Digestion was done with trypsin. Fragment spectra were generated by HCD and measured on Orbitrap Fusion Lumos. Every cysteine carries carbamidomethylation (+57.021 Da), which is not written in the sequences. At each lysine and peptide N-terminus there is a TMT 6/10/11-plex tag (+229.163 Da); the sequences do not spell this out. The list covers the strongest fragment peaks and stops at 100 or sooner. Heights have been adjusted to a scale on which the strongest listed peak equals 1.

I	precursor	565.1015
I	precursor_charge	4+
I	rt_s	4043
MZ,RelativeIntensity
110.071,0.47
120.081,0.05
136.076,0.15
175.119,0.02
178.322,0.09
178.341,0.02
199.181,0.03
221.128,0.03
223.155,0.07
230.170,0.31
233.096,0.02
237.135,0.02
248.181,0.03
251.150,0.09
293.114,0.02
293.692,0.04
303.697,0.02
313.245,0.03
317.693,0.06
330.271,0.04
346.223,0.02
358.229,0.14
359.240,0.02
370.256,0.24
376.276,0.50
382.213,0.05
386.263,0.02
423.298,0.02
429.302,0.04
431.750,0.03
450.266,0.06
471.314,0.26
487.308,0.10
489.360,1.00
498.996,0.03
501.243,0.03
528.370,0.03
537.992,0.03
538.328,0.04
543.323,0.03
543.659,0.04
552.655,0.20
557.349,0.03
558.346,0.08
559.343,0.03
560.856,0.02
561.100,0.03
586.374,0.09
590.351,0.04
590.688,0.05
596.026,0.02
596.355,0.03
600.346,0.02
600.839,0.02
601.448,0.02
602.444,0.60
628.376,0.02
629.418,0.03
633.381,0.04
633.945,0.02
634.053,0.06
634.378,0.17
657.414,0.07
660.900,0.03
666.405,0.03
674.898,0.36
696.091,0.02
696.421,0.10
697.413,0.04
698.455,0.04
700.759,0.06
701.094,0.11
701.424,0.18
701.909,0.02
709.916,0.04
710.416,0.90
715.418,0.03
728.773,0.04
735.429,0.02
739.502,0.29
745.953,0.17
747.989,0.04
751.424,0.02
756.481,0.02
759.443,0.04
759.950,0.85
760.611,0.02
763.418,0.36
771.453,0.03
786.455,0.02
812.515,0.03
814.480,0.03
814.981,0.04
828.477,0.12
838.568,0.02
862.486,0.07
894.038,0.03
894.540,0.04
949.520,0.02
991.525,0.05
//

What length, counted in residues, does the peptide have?
Residues: 13.

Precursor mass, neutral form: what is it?
2256.377 Da, from (m/z − 1.00728) × 4.

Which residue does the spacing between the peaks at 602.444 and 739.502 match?
The observed gap, 137.058, agrees with the residue mass of histidine (H), 137.059.

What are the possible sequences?
QIYEVEKAVHLLK [0.99]

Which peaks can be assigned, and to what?
immonium H 110.071
immonium Y 136.076
internal HL-CO 223.155
tag ion 230.170
internal VH 237.135
internal HL 251.150
internal YE 293.114
b(1) 358.229
y(4)^2 370.256
y(1) 376.276
internal KA 429.302
b(2) 471.314
internal EK 487.308
y(2) 489.360
y(9)^3 498.996
internal KAV 528.370
b(10)^3 552.655
internal EKA 558.346
internal VEK 586.374
b(11)^3 590.351
b(11)^3 M+1 590.688
y(3) 602.444
y(7)^2 633.945
y(12)^3 634.053
b(3) 634.378
internal VEKA 657.414
b(7)^2 674.898
y(8)^2 698.455
b(8)-NH3^2 701.909
b(8)^2 710.416
internal EVEK 715.418
y(4) 739.502
y(9)^2 747.989
b(9)^2 759.950
b(4) 763.418
y(10)^2 812.515
b(10)^2 828.477
y(5) 838.568
b(5) 862.486
y(11)^2 894.038
y(11)^2 M+1 894.540
b(6) 991.525

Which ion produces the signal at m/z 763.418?
Ion: b(4). m/z: 763.418. Corresponds to the first 4 residues (QIYE), charge 1+.

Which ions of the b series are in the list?
b1, b2, b3, b4, b5, b6, b7, b8, b9, b10 and b11.